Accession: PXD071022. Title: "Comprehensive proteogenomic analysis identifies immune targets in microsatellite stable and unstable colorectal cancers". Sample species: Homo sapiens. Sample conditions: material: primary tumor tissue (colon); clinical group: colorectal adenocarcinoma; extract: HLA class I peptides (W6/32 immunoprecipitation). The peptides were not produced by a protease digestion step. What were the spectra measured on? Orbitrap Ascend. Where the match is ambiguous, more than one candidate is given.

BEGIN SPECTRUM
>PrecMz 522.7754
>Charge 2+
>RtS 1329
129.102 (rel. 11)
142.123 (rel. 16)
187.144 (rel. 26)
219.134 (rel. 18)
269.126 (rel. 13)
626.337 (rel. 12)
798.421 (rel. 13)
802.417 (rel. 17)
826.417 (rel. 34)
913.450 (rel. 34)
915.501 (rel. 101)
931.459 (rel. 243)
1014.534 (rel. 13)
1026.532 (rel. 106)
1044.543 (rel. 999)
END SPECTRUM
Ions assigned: 219.134 (y2 +SL) | 915.501 (y8) | 626.337 (b5) | 826.417 (b7 +AE) | 913.450 (b8 +S) | 269.126 (b2-NH3) | 798.421 (a7) | 1044.543 (prec)
Possible sequences: {"ERSPRAESL": "probable"}
PTMs: none
Theoretical neutral mass: 1043.5360 Da
Matched intensity: 74%
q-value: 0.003
Measured neutral mass: 1043.536 Da
Stretches of unproven order: R2-R5, A6-E7